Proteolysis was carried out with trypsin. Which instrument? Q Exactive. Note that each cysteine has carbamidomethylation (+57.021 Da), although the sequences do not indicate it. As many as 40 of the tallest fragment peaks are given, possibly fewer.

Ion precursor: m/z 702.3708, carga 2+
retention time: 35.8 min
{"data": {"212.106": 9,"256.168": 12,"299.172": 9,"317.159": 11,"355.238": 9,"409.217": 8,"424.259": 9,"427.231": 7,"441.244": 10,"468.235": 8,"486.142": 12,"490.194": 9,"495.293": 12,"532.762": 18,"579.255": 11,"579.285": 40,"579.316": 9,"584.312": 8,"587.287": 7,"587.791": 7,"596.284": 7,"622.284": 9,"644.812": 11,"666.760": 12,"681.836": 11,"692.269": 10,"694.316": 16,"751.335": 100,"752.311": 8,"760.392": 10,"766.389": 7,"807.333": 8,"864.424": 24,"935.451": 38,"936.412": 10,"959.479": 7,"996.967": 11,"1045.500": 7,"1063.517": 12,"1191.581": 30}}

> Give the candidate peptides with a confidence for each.
VIQQALGDFQER
Match probability: 99%

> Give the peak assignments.
441.244 → int(IQQA)
468.235 → y8++
579.285 → y4
587.287 → y10-H2O++
587.791 → y10-H2O++ isotope
596.284 → y10++
694.316 → y5
751.335 → y6
864.424 → y7
935.451 → y8
1045.500 → y9-H2O
1063.517 → y9
1191.581 → y10

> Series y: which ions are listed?
y4, y5, y6, y7, y8, y9 and y10.

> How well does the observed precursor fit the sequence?
+4.7 ppm, based on a calculated m/z of 702.3675.